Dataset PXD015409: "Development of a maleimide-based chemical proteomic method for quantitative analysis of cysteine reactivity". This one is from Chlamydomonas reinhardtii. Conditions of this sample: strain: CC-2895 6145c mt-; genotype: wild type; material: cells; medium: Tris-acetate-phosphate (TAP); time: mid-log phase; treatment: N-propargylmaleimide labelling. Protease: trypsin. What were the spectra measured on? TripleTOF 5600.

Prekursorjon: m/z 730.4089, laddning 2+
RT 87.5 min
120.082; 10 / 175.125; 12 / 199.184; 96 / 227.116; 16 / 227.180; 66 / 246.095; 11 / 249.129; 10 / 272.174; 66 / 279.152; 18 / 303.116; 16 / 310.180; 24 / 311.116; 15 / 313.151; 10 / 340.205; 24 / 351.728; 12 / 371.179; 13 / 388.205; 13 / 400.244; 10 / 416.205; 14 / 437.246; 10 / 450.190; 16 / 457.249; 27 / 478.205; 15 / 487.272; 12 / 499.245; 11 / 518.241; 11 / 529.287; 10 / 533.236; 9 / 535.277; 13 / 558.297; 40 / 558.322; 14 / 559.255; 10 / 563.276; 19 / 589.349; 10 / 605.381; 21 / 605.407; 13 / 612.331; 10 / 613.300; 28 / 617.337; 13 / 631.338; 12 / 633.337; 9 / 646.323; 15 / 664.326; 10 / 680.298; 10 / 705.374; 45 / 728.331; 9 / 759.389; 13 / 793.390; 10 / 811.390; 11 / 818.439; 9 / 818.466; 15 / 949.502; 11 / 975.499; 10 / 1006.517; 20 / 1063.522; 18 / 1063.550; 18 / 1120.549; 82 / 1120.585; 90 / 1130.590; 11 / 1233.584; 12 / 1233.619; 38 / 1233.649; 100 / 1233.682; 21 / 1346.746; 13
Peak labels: 310.18 y2, 457.25 y3, 558.30 y4, 705.37 y5, 818.44 y6, 949.50 y7, 1006.52 y8, 1063.52 y9, 1120.55 y10, 1233.62 y11, 617.34 y11(2+), 1346.75 y12, 227.18 b2, 199.18 a2, 246.10 int GGM, 303.12 int GGGM, 120.08 Imm-F
Rank 1: IIIGGGMIFTFYK
Conf.: 0.99
Modified residues: none
Mass error: +6.0 ppm
Bonds covered: 11 of 12
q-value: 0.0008